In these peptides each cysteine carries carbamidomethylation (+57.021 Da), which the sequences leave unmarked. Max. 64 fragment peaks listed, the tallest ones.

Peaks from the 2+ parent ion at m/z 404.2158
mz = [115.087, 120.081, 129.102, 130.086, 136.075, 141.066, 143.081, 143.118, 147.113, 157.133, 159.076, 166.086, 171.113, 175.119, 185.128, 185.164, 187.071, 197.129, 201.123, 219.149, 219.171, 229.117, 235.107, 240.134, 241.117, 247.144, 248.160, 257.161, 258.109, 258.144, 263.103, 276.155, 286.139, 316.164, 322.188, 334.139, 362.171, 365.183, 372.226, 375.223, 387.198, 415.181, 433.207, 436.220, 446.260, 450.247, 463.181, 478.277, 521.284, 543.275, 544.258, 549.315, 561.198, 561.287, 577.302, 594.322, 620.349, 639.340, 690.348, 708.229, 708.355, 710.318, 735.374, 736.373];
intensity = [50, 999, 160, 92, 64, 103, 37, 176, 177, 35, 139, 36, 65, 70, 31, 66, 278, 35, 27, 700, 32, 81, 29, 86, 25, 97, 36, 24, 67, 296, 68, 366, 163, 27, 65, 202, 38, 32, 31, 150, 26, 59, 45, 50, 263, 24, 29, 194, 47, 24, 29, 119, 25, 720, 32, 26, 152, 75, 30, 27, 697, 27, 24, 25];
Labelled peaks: y(1) = 147.113, y(2) = 276.155, y(3) = 375.223, y(4) = 446.260, y(5) = 561.287, y(6) = 708.355, b(2) = 247.144, b(3) = 362.171, b(4) = 433.207, y(1)-H2O = 129.102, y(1)-NH3 = 130.086, y(2)-H2O = 258.144, y(5)-H2O = 543.275, y(5)-NH3 = 544.258, y(6)-H2O = 690.348, a(2) = 219.149, int(AV-CO) = 143.118, int(DA-CO) = 159.076, int(AV) = 171.113, int(DA) = 187.071, int(VE-CO) = 201.123, int(VE) = 229.117, int(FD-CO) = 235.107, int(FD) = 263.103, int(DAV) = 286.139, int(FDA) = 334.139, int(DAVE) = 415.181, immonium F = 120.081
Interpretation: VFDAVEK, 99%
Calculated monoisotopic mass: 806.4174 Da
Intensity explained: 77%
Observed mass: 806.417 Da
Stretches of unproven order: none

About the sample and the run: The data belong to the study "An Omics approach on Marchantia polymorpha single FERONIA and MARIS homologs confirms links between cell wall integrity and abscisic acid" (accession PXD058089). The material is from Marchantia polymorpha. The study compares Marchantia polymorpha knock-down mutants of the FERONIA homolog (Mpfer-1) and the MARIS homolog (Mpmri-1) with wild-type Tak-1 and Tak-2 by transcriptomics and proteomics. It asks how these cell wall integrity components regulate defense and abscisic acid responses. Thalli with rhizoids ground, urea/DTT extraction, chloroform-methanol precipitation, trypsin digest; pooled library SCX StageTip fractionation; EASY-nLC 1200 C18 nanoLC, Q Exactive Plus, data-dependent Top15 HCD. Recorded for this sample: run type: fraction series; material: thallus with rhizoids; pooled conditions: Tak-1, Tak-2, Mpfer-1, Mpmri-1; extract: strong cation exchange fractionation; fraction: SCX fraction 5. Proteins were subjected to digestion with trypsin. Recorded with HCD fragmentation (instrument: Q Exactive Plus).